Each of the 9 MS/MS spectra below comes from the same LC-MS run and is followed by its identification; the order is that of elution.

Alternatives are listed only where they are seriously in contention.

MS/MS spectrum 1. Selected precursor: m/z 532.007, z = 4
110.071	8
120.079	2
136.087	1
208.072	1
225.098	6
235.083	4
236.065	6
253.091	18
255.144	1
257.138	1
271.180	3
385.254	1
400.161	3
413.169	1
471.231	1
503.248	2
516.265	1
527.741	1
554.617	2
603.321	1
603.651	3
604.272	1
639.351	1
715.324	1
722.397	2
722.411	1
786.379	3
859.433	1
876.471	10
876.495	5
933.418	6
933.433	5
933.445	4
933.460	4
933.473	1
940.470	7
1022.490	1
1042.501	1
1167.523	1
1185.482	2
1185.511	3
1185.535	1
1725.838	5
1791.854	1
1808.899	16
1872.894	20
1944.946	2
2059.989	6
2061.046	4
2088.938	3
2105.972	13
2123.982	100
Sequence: DHFANRDITDHM[Oxidation]DRLPR
Confidence: highly likely, 90%
Alternative assignments: none
Backbone bonds with an ion: 6 of 16 | Stretches of unproven order: A4-D10, H11-D13, L15-R17
Matched peaks: y3 (385.254); y4^2 (271.180); y7 (940.470); y14 (1725.838); y15 (1872.894); y16^4 (503.248); b2 (253.091); b3 (400.161); b10 (1185.535); y2-NH3 (255.144); y5-NH3 (639.351); y6-NH3 (786.379); y7-CH4SO (876.471); y15-CH4SO (1808.899); b2-H2O (235.083); b10-H2O (1167.523); a2 (225.098); precursor-NH3^4 (527.741); H immonium (110.071); F immonium (120.079)

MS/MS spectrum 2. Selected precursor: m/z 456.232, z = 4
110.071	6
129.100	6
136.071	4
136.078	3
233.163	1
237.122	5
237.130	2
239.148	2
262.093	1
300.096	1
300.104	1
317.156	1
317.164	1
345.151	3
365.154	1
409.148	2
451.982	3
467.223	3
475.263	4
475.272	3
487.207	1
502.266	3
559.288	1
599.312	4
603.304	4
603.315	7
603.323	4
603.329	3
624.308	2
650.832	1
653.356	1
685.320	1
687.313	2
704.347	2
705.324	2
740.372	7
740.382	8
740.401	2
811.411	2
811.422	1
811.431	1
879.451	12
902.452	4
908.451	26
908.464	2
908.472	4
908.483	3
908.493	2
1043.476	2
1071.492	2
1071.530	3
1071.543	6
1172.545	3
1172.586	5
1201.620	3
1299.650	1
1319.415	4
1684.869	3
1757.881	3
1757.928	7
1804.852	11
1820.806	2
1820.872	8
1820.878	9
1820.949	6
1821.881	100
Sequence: M[Oxidation]NFIKTYPAHQNRVS
Confidence: highly likely, 90%
Alternative assignments: none
Backbone bonds with an ion: 7 of 14 | Taxon: Homo sapiens | Stretches of unproven order: M1-K5, N12-S15
Matched peaks: y4 (475.263); y5 (603.323); y6 (740.382); y7 (811.422); y8 (908.472); y9 (1071.530); y10 (1172.586); b5-NH3^2 (317.156); precursor-NH3^4 (451.982); H immonium (110.071); Y immonium (136.078)

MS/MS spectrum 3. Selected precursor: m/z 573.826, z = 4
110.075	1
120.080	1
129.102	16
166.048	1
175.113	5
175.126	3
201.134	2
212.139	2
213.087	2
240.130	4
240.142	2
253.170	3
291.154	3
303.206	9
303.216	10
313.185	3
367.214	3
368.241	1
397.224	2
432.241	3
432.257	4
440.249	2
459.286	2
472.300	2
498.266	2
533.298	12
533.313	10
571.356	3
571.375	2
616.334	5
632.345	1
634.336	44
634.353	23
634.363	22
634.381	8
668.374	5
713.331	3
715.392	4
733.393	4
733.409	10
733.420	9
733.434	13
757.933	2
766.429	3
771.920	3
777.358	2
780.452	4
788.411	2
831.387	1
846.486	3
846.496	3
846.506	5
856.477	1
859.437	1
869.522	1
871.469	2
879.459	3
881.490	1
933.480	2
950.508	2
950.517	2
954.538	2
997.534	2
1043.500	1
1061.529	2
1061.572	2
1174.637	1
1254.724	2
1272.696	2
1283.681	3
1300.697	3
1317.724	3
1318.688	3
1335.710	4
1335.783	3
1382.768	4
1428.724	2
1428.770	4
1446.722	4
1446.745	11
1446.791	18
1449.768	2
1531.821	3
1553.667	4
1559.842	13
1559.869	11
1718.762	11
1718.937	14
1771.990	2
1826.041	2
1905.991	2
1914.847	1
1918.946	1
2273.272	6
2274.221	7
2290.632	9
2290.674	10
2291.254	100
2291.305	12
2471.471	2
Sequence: VGTKTTIRLM[Oxidation]NSQLVTTEKR
Confidence: highly likely, 90%
Alternative assignments: none
Backbone bonds with an ion: 8 of 19 | Taxon: Homo sapiens | Stretches of unproven order: V1-N11, K19-R20
Matched peaks: y2 (303.216); y3 (432.257); y4 (533.298); y5 (634.353); y6 (733.420); y6^2 (367.214); y7 (846.506); b11^2 (616.334); b12^3 (440.249); b13 (1446.791); b14 (1559.869); b3-H2O (240.130); b12-CH4SO (1254.724); b12-H2O (1300.697); b13-H2O (1428.770); b14-NH3^2 (771.920); b16-H2O^2 (871.469); a2 (129.102)

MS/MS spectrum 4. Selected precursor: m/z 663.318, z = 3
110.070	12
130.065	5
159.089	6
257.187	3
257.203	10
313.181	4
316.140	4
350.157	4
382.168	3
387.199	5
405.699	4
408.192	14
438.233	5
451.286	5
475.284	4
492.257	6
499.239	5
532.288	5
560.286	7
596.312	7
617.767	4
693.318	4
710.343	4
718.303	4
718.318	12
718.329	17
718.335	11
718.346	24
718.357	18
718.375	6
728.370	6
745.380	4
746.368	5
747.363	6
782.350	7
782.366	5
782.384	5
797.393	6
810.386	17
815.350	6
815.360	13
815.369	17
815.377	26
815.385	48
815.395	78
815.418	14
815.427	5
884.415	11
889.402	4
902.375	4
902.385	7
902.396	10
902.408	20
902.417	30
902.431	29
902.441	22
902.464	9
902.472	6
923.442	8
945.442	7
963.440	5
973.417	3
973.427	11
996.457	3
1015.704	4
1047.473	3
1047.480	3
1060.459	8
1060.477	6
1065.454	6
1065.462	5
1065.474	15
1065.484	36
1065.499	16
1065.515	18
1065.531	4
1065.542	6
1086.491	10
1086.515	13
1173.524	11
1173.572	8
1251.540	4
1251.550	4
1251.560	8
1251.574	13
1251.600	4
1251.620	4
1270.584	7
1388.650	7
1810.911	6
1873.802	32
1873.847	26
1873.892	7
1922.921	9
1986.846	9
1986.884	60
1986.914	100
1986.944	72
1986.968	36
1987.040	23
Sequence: IPKNM[Oxidation]HWYSPPERTES
Confidence: highly likely, 90%
Alternative assignments: none
Backbone bonds with an ion: 6 of 15 | Taxon: Homo sapiens | Stretches of unproven order: I1-P2, K3-H6, P11-S16
Matched peaks: y6 (718.335); y7 (815.385); y7^2 (408.192); y8 (902.417); y9 (1065.484); y10 (1251.560); y14^2 (889.402); b7 (923.442); b8 (1086.515); b10 (1270.584); y8-H2O (884.415); y9-H2O (1047.473); y10-NH3^2 (617.767); H immonium (110.070); W immonium (159.089)

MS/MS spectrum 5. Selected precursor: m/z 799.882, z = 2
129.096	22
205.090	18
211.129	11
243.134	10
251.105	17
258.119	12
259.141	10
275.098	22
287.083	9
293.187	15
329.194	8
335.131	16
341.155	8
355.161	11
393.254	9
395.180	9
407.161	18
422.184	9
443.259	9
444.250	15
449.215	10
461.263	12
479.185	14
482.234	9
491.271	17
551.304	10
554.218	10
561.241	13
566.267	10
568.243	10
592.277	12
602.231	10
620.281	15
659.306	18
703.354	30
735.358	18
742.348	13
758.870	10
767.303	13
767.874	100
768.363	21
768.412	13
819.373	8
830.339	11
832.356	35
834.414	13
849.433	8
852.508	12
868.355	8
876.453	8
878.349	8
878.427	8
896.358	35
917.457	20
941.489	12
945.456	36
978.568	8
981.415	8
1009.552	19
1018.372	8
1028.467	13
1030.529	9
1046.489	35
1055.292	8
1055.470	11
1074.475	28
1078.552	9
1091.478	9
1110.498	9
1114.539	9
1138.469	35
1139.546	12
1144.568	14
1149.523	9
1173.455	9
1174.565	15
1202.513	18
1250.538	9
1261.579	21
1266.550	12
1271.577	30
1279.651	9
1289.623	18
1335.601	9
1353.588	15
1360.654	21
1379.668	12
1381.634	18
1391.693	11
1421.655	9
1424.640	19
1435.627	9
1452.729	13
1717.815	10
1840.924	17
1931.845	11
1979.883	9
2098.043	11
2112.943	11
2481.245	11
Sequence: ENRGYM[Oxidation]EIEQSVK
Confidence: highly likely, 90%
Alternative assignments: none
Backbone bonds with an ion: 7 of 12 | Taxon: Homo sapiens | Stretches of unproven order: N2-Y5, I8-E9, V12-K13
Matched peaks: y4 (461.263); y12^2 (735.358); b5 (620.281); b6 (767.303); b7 (896.358); b9 (1138.469); b10 (1266.550); b11 (1353.588); y4-H2O (443.259); y4-NH3 (444.250); y12-CH4SO^2 (703.354); b7-CH4SO (832.356); b7-H2O (878.349); b9-NH3^2 (561.241); b12-NH3 (1435.627); a9 (1110.498)

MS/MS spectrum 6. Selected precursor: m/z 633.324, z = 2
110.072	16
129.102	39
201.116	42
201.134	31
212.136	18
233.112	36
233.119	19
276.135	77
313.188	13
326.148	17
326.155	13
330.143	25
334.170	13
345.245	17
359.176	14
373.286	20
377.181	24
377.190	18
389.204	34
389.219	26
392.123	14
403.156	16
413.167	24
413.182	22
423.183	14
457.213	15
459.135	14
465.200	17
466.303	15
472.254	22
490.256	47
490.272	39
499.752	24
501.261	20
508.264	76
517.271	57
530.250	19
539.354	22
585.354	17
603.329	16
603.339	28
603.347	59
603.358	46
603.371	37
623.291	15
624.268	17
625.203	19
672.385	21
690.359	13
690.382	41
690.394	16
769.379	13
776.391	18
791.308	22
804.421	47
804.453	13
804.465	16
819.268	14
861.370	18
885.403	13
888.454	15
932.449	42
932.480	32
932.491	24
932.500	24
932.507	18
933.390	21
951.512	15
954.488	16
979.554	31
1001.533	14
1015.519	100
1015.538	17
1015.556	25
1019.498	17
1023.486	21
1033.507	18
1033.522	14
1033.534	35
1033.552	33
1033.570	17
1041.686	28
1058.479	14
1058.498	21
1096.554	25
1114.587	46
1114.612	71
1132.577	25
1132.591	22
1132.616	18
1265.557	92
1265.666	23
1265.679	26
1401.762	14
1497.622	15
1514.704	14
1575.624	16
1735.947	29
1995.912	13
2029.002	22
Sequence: M[Oxidation]KTILSNQTVD
Confidence: almost certain, 99%
Alternative assignments: none
Backbone bonds with an ion: 9 of 10 | Taxon: Homo sapiens | Stretches of unproven order: M1-K2
Matched peaks: y2 (233.112); y7 (776.391); b2 (276.135); b3 (377.181); b4 (490.272); b5 (603.358); b6 (690.382); b7 (804.421); b8 (932.491); b9 (1033.534); b9^2 (517.271); b10 (1132.591); b3-CH4SO (313.188); b3-H2O (359.176); b4-H2O (472.254); b5-CH4SO (539.354); b5-H2O (585.354); b6-H2O (672.385); b9-H2O (1015.519); b9-H2O^2 (508.264); b10-H2O (1114.587)

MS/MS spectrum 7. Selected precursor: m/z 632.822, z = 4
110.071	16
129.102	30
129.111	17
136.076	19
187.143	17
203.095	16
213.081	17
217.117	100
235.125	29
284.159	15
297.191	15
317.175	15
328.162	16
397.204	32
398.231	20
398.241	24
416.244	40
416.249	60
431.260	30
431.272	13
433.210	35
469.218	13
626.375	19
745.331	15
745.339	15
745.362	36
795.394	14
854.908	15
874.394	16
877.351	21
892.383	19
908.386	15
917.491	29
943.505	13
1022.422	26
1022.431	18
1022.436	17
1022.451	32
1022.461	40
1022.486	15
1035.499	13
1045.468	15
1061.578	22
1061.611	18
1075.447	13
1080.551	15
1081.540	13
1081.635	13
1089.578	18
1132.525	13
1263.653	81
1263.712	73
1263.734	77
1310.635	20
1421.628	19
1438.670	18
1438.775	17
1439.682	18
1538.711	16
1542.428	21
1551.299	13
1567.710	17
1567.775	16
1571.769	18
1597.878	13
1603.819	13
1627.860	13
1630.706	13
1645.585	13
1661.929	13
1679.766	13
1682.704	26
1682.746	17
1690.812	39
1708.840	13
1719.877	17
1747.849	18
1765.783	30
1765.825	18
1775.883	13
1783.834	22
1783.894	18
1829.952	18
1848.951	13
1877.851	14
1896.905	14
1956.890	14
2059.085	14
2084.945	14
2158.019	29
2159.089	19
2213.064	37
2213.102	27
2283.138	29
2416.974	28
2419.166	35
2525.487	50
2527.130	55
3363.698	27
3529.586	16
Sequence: HPKPALDTGYETEQDTITSKVPT
Confidence: almost certain, 99%
Alternative assignments: none
Backbone bonds with an ion: 11 of 22 | Taxon: Homo sapiens | Stretches of unproven order: H1-G9, E11-T12, T18-S19, P22-T23
Matched peaks: y2 (217.117); y10 (1089.578); b9 (917.491); b10 (1080.551); b12 (1310.635); b13 (1439.682); b14 (1567.710); b15 (1682.746); b16 (1783.834); b17 (1896.905); b19 (2084.945); b20 (2213.064); y9-H2O (943.505); b6-H2O (626.375); b16-H2O (1765.783); H immonium (110.071); Y immonium (136.076)

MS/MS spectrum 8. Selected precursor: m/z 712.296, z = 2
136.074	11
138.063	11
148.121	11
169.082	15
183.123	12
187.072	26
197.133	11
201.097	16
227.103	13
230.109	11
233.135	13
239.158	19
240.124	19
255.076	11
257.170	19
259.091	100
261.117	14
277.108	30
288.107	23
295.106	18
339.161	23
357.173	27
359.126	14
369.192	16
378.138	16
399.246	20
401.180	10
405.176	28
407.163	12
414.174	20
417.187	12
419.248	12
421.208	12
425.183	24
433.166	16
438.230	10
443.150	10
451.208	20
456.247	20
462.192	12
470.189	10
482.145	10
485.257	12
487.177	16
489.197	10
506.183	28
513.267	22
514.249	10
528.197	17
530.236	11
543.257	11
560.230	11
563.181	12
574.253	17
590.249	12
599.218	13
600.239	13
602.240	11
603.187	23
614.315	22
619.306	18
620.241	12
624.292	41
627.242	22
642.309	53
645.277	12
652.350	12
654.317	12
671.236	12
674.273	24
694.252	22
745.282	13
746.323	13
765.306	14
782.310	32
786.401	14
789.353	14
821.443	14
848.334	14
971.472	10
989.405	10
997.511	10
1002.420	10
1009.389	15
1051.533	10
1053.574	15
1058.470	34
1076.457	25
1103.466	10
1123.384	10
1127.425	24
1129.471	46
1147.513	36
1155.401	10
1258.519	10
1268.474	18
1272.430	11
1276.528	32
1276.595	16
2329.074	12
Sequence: QVEVGEFDDGAEE
Confidence: almost certain, 99%
Alternative assignments: none
Backbone bonds with an ion: 7 of 12 | Taxon: Homo sapiens | Stretches of unproven order: Q1-E3, F7-G10
Matched peaks: y2 (277.108); b3 (357.173); b4 (456.247); b5 (513.267); b6 (642.309); b10 (1076.457); b11 (1147.513); b12 (1276.528); y2-H2O (259.091); b3-H2O (339.161); b4-H2O (438.230); b6-H2O (624.292); b9-NH3 (1002.420); b11-H2O (1129.471); b12-H2O (1258.519); a6 (614.315)

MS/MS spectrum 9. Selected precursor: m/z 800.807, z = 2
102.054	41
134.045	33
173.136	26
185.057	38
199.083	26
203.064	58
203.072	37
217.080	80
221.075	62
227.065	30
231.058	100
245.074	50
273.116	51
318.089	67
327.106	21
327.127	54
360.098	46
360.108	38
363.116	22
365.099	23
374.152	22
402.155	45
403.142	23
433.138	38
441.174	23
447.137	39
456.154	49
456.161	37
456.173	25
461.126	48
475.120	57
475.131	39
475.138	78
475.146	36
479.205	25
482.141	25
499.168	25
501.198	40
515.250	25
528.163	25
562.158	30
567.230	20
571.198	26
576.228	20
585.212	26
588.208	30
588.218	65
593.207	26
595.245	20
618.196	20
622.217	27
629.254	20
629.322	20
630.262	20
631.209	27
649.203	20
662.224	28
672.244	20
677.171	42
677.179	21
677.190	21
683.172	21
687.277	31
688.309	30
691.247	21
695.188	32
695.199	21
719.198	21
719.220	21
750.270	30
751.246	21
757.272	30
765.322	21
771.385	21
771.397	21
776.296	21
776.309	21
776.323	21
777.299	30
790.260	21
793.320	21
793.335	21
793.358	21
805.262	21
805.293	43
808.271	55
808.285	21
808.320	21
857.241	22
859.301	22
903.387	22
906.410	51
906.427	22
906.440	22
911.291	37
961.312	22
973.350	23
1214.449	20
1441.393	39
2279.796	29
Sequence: LSNAEDYLDDEDSD
Confidence: highly likely, 90%
Alternative assignments: none
Backbone bonds with an ion: 6 of 13 | Taxon: Homo sapiens | Stretches of unproven order: L1-E5, D9-D12
Matched peaks: y1 (134.045); y2 (221.075); y6 (695.199); y7 (808.285); b5 (515.250); b6 (630.262); b7 (793.335); b8 (906.427); y2-H2O (203.064); y3-H2O (318.089); y4-H2O (447.137); y5-H2O (562.158); y6-H2O (677.190); y7-H2O (790.260); b7-NH3 (776.309); E immonium (102.054)

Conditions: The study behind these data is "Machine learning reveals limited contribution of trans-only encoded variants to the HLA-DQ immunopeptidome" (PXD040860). In terms of species, the sample is from Homo sapiens. HLA-DQ-bound peptides were purified with an HLA-DQ-specific antibody from 16 HLA-homozygous B lymphoblastoid cell lines covering 14 frequent HLA-DQ molecules. The data were used to train and evaluate a peptide presentation predictor and to test whether trans-only HLA-DQ alpha/beta variants contribute to the HLA-DQ immunopeptidome. Each cell line's eluate was fractionated by reversed-phase HPLC, and each fraction was run separately. The sample: run type: fraction series; strain: IHW09084; material: HLA-homozygous B lymphoblastoid cells; medium: RPMI with 15% fetal bovine serum and sodium pyruvate; extract: HLA-DQ-bound peptides (SPVL3 antibody affinity eluate); fraction: RP-HPLC fraction 19. The experiment did not involve protease digestion of the sample. What were the spectra measured on? TripleTOF 5600.